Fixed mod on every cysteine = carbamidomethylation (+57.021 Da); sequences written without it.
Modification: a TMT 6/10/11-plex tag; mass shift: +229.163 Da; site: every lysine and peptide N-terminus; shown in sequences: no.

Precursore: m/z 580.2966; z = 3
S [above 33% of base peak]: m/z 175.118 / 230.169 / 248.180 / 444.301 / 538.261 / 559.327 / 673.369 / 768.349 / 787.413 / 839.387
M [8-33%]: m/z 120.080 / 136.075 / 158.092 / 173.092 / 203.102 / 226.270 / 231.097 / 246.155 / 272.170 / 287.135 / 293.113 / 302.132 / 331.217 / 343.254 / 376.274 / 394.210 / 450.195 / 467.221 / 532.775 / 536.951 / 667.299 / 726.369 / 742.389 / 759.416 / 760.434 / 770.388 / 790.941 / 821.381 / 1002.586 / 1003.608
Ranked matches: {"TLDNNLATEAYER": 0.99}
Monoisotopic mass: 1737.8736 Da
Error: -3.3 ppm
Cleavages seen: 11 of 12
Protein match: Serine/threonine-protein kinase MRCK alpha (CDC42BPA, Q5VT25)
Location: 434-446
Species: Homo sapiens
Measured neutral mass: 1737.868 Da
Order not fixed by the main ion series: Y11-E12
Assignments: b5 at 787.413, b4 at 673.369, b3 at 559.327, y7 at 839.387, y1 at 175.118, tag ion at 230.169, y6 at 768.349, y4 at 538.261, b2 at 444.301, a5 at 759.416, b1 at 331.217, imm Y at 136.075, y5 at 667.299, internal ATE at 302.132, y1-NH3 at 158.092, b5-NH3 at 770.388, y7-H2O at 821.381, y3 at 467.221, y2-NH3 at 287.135, internal TE at 231.097, internal TE-CO at 203.102, y3-NH3 at 450.195, internal YE at 293.113, internal AT at 173.092

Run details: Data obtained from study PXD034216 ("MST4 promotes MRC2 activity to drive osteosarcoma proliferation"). Sample from Homo sapiens. The sample: strain: SaOS-2; material: osteosarcoma cells; tmt mix: MST4 overexpression and empty vector control, three replicates each. Digestion was done with trypsin. Instrument: Orbitrap Fusion; fragmentation: HCD.